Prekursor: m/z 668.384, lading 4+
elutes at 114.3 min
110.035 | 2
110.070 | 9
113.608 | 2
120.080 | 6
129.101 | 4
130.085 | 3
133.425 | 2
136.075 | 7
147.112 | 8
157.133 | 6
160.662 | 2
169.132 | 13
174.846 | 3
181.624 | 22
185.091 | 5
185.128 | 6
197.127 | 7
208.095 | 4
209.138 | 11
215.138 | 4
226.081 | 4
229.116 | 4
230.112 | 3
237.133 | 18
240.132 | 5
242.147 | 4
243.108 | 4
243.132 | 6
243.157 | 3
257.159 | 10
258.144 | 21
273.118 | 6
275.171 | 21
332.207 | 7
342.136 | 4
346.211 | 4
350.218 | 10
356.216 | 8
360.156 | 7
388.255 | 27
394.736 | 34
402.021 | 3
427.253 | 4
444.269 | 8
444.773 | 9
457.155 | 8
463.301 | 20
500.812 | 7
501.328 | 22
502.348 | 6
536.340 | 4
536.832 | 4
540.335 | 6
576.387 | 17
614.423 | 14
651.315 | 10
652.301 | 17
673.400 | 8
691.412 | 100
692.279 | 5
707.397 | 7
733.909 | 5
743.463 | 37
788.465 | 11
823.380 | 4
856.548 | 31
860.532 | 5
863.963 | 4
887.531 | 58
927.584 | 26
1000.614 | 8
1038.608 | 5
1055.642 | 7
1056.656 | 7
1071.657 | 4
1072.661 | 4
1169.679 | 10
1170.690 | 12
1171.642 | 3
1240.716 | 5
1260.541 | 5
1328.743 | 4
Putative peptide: HVLLLDPVLATGNSANQAIELLIQK
Match confidence: 0.99
Calculated monoisotopic mass: 2669.5116 Da
Matched intensity: 76%
Backbone bonds with an ion: 19 of 24
Neutral mass: 2669.507 Da
Annotation:
147.112	y1
275.171	y2
388.255	y3
614.423	y5
743.463	y6
856.548	y7
927.584	y8
1055.642	y9
1169.679	y10
1240.716	y11
237.133	b2
350.218	b3
463.301	b4
576.387	b5
691.412	b6
346.211	b6^2
788.465	b7
394.736	b7^2
887.531	b8
444.269	b8^2
1000.614	b9
500.812	b9^2
1071.657	b10
129.101	y1-H2O
130.085	y1-NH3
257.159	y2-H2O
258.144	y2-NH3
1038.608	y9-NH3
332.207	b3-H2O
673.400	b6-H2O
863.963	b17-NH3^2
209.138	a2
157.133	int LA-CO
169.132	int PV-CO
185.128	int LA
197.127	int PV
215.138	int IE-CO
229.116	int LD
230.112	int ATG
242.147	int IQ
243.108	int NQ
243.132	int IE
273.118	int TGN
356.216	int IEL
427.253	int AIEL
110.070	H immonium
1072.661	b10 M+1
1170.690	y10 M+1

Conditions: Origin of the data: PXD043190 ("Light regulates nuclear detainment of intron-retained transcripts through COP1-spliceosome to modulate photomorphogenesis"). Species of origin: Arabidopsis thaliana. Experimental condition: genotype: DCS3 overexpression (HA tag); treatment: immunoprecipitation bait DCS3 (HA tag). The proteins had been digested by trypsin. Acquisition details: instrument Orbitrap Fusion, fragmentation HCD.